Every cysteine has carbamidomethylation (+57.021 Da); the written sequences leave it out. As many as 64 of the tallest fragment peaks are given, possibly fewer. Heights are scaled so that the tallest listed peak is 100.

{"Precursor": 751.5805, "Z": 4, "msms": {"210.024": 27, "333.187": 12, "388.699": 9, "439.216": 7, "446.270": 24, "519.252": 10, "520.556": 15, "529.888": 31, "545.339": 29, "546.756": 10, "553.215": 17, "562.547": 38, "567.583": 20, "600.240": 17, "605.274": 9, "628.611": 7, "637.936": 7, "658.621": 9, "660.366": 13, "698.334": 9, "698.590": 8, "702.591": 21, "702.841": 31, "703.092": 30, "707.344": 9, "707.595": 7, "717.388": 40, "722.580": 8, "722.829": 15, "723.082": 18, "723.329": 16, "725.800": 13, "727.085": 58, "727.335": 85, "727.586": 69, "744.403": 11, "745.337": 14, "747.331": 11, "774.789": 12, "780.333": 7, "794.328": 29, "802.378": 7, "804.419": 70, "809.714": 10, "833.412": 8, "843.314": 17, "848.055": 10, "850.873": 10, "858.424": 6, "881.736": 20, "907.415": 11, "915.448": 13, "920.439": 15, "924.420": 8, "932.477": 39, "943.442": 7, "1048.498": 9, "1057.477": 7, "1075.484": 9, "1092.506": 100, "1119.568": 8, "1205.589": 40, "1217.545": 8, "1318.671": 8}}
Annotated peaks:
333.187: y3+
446.270: y4+
545.339: y5+
660.366: y6+
717.388: y7+
804.419: y8+
932.477: y9+
1092.506: y10+
546.756: y10++
1205.589: y11+
1318.671: y12+
943.442: y17++
774.789: b12++
843.314: b13++
562.547: b13+++
600.240: b14+++
637.936: b15+++
915.448: y9-NH3+
1075.484: y10-NH3+
388.699: b6-H3PO4++
725.800: b12-H3PO4++
794.328: b13-H3PO4++
850.873: b14-H3PO4++
907.415: b15-H3PO4++
727.085: prec-H3PO4++++
727.335: prec-H3PO4++++ 13C
727.586: prec-H3PO4++++ 13C2
Top candidate: KRS(ph)RS(ph)VEDDEEGHLICQSGDVLSAR (very high, 99%)
Modified residues: phosphorylation on S3 and phosphorylation on S5
Molecular formula: C114H193N39O50P2S
Monoisotopic mass: 3002.2954 Da
Source protein: Dual specificity protein kinase CLK1 (Clk1, P22518)
Precursor neutral mass: 3002.293 Da
Residues the ladder does not order: K1-D8, D9-G12, S23-R25

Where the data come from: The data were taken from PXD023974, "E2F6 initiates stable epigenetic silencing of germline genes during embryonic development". Source species: Mus musculus. Sample conditions: strain: E14TG2a embryonic stem cells; material: nuclear extract; genotype: 3xHA-E2F6 expressing; treatment: anti-HA immunoprecipitation. The instrument used was Q Exactive Plus.